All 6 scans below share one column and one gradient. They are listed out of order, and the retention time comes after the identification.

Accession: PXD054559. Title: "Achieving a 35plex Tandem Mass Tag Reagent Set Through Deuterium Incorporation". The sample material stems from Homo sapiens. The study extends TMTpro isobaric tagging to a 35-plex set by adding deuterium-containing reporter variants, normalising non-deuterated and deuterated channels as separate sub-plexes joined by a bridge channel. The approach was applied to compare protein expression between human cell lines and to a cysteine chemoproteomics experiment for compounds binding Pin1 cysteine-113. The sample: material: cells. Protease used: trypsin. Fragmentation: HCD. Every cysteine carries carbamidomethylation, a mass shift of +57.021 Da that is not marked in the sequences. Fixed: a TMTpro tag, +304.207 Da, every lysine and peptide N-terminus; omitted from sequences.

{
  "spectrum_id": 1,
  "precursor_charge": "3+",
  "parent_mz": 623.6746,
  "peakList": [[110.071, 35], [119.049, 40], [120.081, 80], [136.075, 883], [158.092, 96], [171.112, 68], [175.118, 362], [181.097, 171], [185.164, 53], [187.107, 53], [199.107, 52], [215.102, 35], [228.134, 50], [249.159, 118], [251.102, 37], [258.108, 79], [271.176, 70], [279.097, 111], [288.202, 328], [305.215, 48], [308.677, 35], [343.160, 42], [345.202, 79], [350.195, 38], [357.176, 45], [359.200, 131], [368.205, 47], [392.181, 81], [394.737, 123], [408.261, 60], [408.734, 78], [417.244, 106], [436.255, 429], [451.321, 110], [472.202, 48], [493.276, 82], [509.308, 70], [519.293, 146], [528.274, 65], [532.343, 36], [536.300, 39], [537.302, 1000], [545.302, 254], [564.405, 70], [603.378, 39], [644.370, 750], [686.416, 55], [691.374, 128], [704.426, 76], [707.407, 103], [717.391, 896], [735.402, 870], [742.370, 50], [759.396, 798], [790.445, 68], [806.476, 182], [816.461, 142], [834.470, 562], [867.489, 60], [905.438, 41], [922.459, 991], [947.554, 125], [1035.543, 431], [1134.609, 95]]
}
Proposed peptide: MTPTVLYDVQELR
Chance of being right: 0.99
Alternatives: none found
Marked peaks: 136.075: Y immonium, 158.092: y1-NH3, 171.112: int TP-CO, 175.118: y1, 181.097: int TP-H2O, 187.107: int DV-CO, 199.107: int TP, 215.102: int DV, 228.134: int VQ, 251.102: int YD-CO, 258.108: int QE, 271.176: y2-NH3, 279.097: int YD, 288.202: y2, 305.215: intact tag, 343.160: int DVQ, 357.176: int VQE, 392.181: int LYD, 408.261: a1, 417.244: y3, 436.255: b1, 472.202: int DVQE, 509.308: a2, 519.293: b2-H2O, 528.274: y4-NH3, 537.302: b2, 545.302: y4, 644.370: y5, 707.407: a4, 735.402: b4, 742.370: y6-NH3, 759.396: y6, 806.476: a5, 816.461: b5-H2O, 834.470: b5, 905.438: y7-NH3, 922.459: y7, 947.554: b6, 1035.543: y8, 1134.609: y9
Recorded at 78.3 min

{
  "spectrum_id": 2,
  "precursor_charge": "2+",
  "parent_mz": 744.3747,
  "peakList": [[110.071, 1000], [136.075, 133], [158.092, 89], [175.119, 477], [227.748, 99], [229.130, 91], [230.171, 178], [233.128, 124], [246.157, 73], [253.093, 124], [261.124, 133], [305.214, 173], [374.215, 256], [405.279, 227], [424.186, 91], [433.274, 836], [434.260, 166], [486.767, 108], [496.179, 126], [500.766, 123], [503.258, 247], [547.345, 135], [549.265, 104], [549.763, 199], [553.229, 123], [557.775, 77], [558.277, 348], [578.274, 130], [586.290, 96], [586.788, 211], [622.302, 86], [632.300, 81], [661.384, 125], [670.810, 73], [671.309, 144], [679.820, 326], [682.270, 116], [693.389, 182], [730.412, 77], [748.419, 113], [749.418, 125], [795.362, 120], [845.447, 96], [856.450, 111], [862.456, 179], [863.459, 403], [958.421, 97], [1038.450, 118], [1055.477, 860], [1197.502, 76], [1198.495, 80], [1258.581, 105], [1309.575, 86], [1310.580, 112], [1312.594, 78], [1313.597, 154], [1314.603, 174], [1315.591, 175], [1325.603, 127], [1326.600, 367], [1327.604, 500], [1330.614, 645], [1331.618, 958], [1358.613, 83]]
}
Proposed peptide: QPYYEEQAR
Chance of being right: 0.99
Alternatives: none found
Marked peaks: 136.075: Y immonium, 158.092: y1-NH3, 175.119: y1, 229.130: y2-NH3, 246.157: y2, 305.214: intact tag, 374.215: y3, 405.279: a1, 424.186: int PYY, 433.274: b1, 503.258: y4, 553.229: int PYYE, 632.300: y5, 682.270: int PYYEE, 693.389: b3, 795.362: y6, 856.450: b4, 958.421: y7, 1038.450: y8-NH3, 1055.477: y8
Recorded at 15.0 min

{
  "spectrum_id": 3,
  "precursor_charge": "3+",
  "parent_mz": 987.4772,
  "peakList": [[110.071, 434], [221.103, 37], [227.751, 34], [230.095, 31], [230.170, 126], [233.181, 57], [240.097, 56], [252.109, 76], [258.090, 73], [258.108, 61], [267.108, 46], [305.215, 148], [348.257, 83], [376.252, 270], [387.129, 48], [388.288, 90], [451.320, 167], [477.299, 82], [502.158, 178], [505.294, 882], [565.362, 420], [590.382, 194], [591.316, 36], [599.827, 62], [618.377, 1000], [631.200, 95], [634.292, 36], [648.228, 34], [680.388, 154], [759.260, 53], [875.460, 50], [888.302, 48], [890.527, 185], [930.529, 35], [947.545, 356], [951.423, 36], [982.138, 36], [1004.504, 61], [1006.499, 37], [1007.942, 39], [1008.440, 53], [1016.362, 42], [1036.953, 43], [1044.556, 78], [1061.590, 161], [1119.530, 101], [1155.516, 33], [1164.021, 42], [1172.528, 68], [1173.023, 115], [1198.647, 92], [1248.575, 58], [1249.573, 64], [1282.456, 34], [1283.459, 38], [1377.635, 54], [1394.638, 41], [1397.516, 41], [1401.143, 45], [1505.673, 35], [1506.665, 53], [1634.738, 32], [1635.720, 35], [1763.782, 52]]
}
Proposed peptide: AEIPCEDEQEQEHNGPLDNK
Chance of being right: 0.99
Alternatives: none found
Marked peaks: 110.071: H immonium, 230.095: int PC-CO, 240.097: int EQ-H2O, 252.109: int HN, 258.090: int PC, 258.108: int EQ, 267.108: int EH, 305.215: intact tag, 348.257: a1, 376.252: b1, 451.320: y1, 477.299: a2, 502.158: int PCED, 505.294: b2, 565.362: y2, 590.382: a3, 591.316: y8-NH3++, 599.827: y8++, 618.377: b3, 631.200: int PCEDE, 680.388: y3, 759.260: int PCEDEQ, 875.460: b5, 890.527: y5, 947.545: y6, 1004.504: b6, 1044.556: y7-NH3, 1061.590: y7, 1119.530: b7, 1198.647: y8, 1248.575: b8, 1249.573: b8 isotope, 1505.673: b10, 1506.665: b10 isotope
Recorded at 35.9 min

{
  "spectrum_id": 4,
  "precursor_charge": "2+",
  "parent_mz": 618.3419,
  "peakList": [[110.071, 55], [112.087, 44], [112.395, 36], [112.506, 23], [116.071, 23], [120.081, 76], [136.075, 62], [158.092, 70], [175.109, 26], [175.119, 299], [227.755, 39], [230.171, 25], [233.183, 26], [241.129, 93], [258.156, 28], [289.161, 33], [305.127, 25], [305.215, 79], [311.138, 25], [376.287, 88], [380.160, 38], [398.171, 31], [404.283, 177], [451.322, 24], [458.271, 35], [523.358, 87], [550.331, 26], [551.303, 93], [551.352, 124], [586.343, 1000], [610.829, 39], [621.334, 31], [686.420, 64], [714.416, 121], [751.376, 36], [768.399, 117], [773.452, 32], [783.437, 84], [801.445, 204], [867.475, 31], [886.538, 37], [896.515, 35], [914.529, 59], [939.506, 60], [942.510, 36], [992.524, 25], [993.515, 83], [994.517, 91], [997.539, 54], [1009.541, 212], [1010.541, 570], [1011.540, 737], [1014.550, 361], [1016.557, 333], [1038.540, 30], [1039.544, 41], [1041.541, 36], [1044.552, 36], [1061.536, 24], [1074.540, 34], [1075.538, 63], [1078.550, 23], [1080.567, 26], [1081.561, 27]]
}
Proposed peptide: VFYSLM[+15.9949]R
Chance of being right: 0.99
Alternatives: none found
Marked peaks: 112.087: R-NH3 immonium, 120.081: F immonium, 136.075: Y immonium, 158.092: y1-NH3, 175.119: y1, 258.156: y2-CH4SO, 305.127: y2-NH3, 305.215: intact tag, 376.287: a1, 380.160: int FYS-H2O, 398.171: int FYS, 404.283: b1, 458.271: y4-CH4SO, 523.358: a2, 551.352: b2, 586.343: precursor-CH4SO++, 621.334: y5-CH4SO, 686.420: a3, 714.416: b3, 768.399: y6-CH4SO, 773.452: a4, 783.437: b4-H2O, 801.445: b4, 886.538: a5, 896.515: b5-H2O, 914.529: b5
Recorded at 68.1 min

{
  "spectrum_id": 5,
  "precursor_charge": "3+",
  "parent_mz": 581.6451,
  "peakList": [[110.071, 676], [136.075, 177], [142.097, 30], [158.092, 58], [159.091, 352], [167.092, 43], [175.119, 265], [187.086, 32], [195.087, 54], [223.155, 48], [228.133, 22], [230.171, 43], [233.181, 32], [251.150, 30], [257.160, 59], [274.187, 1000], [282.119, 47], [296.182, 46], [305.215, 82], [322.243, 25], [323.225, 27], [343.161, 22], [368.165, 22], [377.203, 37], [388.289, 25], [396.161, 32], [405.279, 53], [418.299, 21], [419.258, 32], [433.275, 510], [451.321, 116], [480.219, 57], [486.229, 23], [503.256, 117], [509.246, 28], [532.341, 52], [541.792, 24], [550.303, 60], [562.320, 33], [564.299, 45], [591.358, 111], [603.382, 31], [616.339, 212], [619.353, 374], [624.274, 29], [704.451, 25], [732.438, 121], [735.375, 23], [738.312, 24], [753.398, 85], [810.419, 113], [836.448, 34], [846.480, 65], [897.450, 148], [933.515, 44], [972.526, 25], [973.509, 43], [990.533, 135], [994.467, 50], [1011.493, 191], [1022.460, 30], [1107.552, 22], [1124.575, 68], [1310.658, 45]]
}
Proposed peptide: QWLNSGHINDVR
Chance of being right: 0.99
Alternatives: none found
Marked peaks: 110.071: H immonium, 158.092: y1-NH3, 159.091: W immonium, 167.092: int GH-CO, 175.119: y1, 195.087: int GH, 223.155: int HI-CO, 228.133: int LN, 251.150: int HI, 257.160: y2-NH3, 274.187: y2, 282.119: int SGH, 305.215: intact tag, 343.161: int IND, 377.203: y6++, 396.161: int NSGH, 405.279: a1, 433.275: b1, 480.219: int HIND, 486.229: y4-NH3, 503.256: y4, 564.299: b7++, 591.358: a2, 616.339: y5, 619.353: b2, 732.438: b3, 735.375: b10++, 753.398: y6, 810.419: y7, 846.480: b4, 897.450: y8, 933.515: b5, 972.526: b6-H2O, 973.509: b6-NH3, 990.533: b6, 994.467: y9-NH3, 1011.493: y9, 1107.552: y10-NH3, 1124.575: y10, 1310.658: y11
Recorded at 35.6 min

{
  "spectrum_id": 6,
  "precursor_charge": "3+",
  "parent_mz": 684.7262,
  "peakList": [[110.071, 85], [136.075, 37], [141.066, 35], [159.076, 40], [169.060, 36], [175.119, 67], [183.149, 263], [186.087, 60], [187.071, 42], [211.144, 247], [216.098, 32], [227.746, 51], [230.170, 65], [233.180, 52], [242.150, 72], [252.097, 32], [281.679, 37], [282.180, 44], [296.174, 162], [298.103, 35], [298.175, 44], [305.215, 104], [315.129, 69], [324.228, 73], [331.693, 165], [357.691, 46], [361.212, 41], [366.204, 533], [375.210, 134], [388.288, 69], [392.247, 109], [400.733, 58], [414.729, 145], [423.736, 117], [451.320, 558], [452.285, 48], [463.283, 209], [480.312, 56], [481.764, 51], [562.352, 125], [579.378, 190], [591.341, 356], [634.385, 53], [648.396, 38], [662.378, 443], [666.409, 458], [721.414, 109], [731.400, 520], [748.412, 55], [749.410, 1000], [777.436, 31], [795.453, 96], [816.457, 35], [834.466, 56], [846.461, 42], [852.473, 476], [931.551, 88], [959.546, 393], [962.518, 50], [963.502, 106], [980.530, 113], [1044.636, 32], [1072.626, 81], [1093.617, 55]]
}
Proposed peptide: SAQASPLLQGESQK
Chance of being right: 0.99
Alternatives: none found
Marked peaks: 141.066: int AS-H2O, 159.076: int AS, 169.060: int GE-H2O, 183.149: int PL-CO, 186.087: int QG, 187.071: int GE, 211.144: int PL, 216.098: int SQ, 242.150: int LQ, 281.679: y2-NH3++, 298.175: int SPL, 305.215: intact tag, 315.129: int QGE, 324.228: int PLL, 392.247: b1, 451.320: y1, 452.285: int PLLQ, 463.283: b2, 481.764: y6-H2O++, 562.352: y2-NH3, 579.378: y2, 591.341: b3, 634.385: a4, 648.396: y3-H2O, 662.378: b4, 666.409: y3, 721.414: a5, 731.400: b5-H2O, 749.410: b5, 777.436: y4-H2O, 795.453: y4, 834.466: y5-H2O, 846.461: b6, 852.473: y5, 931.551: a7, 959.546: b7, 962.518: y6-H2O, 963.502: y6-NH3, 980.530: y6, 1044.636: a8, 1072.626: b8, 1093.617: y7
Recorded at 36.7 min